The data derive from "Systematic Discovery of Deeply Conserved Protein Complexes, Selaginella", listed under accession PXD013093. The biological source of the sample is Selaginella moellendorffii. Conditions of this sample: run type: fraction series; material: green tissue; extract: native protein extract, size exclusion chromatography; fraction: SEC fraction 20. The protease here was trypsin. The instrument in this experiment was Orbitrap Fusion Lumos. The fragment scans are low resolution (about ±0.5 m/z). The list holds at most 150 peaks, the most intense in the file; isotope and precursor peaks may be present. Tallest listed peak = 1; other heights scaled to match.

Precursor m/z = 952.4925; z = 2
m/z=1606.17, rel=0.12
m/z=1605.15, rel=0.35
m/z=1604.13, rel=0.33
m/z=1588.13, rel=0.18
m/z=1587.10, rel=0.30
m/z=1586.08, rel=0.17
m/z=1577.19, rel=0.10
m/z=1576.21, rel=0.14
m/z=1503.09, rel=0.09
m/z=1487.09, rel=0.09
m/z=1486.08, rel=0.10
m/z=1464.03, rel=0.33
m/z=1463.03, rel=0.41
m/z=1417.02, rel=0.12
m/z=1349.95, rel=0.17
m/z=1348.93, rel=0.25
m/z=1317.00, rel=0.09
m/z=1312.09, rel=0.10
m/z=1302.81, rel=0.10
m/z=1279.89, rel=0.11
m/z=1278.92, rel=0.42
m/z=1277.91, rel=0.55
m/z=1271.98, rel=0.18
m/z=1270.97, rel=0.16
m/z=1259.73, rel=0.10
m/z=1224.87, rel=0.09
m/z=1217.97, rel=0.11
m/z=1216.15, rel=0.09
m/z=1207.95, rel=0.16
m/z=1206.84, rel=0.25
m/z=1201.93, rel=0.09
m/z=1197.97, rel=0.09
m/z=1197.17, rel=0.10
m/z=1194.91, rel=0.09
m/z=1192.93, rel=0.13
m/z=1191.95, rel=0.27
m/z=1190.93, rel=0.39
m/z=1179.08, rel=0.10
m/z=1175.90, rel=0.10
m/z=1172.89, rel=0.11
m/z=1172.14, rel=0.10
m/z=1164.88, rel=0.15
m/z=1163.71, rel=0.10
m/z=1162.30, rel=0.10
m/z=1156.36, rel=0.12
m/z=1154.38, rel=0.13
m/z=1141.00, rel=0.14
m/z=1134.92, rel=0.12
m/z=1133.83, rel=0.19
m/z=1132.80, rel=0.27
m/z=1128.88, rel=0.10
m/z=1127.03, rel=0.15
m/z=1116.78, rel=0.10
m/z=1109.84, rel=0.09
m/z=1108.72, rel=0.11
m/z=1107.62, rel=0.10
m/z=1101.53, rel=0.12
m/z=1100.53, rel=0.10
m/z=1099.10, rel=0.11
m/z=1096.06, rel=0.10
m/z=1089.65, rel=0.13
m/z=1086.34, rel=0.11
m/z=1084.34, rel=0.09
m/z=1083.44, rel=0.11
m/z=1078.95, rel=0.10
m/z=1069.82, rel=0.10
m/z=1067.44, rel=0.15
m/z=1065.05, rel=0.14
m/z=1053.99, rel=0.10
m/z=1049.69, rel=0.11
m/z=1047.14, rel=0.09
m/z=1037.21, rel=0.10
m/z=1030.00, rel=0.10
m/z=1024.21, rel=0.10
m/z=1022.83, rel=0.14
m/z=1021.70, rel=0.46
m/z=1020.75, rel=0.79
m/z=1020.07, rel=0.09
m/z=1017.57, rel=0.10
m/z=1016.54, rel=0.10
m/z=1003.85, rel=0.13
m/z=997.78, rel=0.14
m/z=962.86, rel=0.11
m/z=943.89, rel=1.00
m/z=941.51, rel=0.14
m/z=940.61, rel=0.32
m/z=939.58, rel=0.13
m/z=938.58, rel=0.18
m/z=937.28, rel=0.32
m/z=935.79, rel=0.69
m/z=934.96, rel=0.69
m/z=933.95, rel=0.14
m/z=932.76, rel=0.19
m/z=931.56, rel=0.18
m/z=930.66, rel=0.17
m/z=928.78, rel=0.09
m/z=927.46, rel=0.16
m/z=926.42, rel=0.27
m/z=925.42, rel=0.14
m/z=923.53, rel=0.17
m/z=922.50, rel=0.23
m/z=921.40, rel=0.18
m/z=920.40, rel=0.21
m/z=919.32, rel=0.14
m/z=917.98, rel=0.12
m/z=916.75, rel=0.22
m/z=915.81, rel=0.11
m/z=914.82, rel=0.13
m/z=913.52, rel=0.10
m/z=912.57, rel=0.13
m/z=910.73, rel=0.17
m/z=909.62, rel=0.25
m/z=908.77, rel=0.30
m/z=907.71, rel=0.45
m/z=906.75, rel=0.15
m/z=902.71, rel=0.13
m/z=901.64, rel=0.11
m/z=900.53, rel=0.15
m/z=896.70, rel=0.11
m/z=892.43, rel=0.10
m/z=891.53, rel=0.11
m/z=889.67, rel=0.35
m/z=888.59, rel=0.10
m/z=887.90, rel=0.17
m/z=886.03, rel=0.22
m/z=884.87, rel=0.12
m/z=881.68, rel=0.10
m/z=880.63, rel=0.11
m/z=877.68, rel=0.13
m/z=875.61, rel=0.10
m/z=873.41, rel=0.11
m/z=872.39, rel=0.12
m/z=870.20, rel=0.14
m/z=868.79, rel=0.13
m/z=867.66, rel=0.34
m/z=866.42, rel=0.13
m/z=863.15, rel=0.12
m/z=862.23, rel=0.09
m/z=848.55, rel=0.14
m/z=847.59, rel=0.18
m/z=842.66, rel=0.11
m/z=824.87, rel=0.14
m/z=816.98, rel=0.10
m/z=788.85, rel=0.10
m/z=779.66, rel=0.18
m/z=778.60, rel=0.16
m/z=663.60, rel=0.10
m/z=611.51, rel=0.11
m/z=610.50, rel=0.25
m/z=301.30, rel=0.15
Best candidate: QSLINASGIIEDNFTPGK
ID confidence: confident
Mods: none | Elemental formula: C83H134N22O29 | Calculated mass: 1902.9687 Da | Bonds covered: 12 of 17 | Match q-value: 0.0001 | Protein match: Lipoxygenase (LOX8, D8S4W8) | Location: 455-472 | Protein's organism: Selaginella moellendorffii | Neutral mass: 1902.970 Da | Order not fixed by the main ion series: Q1-L3, N13-F14, P16-K18
Identified fragments: 663.60 [y6], 778.60 [y7], 907.71 [y8], 1020.75 [y9], 1133.83 [y10], 1190.93 [y11], 1277.91 [y12], 1348.93 [y13], 1463.03 [y14], 788.85 [y15(2+)], 997.78 [b10], 1503.09 [b14], 1604.13 [b15], 889.67 [y8-H2O], 1116.78 [y10-NH3], 1172.89 [y11-H2O], 610.50 [b6-NH3], 1224.87 [b12-NH3], 1586.08 [b15-H2O], 943.89 [prec-H2O(2+)], 611.51 [b6-NH3 iso1], 908.77 [y8 iso1], 1021.70 [y9 iso1], 1134.92 [y10 iso1], 1191.95 [y11 iso1], 1278.92 [y12 iso1], 1349.95 [y13 iso1], 1464.03 [y14 iso1], 1605.15 [b15 iso1]